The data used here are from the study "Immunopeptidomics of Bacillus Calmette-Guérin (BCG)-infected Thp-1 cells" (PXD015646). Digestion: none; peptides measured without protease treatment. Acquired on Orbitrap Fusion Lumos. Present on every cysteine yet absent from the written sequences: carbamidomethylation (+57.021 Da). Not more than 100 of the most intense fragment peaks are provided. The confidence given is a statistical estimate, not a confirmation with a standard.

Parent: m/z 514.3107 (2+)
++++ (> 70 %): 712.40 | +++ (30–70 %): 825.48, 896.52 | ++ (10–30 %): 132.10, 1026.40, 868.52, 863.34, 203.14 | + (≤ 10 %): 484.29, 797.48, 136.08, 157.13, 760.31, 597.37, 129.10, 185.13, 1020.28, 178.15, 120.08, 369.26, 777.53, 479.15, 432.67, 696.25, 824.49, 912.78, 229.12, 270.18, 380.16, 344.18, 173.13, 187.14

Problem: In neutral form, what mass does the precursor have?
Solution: It is 1026.607 Da, since (m/z − 1.00728) × 2 gives that value.

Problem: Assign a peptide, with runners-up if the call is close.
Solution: RLVDLDLAL (high)

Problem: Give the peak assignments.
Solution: 132.10 -> y1, 185.13 -> y2-H2O, 203.14 -> y2, 229.12 -> DL internal, 369.26 -> b3, 484.29 -> b4, 597.37 -> b5, 712.40 -> b6, 797.48 -> a7, 825.48 -> b7, 868.52 -> a8, 896.52 -> b8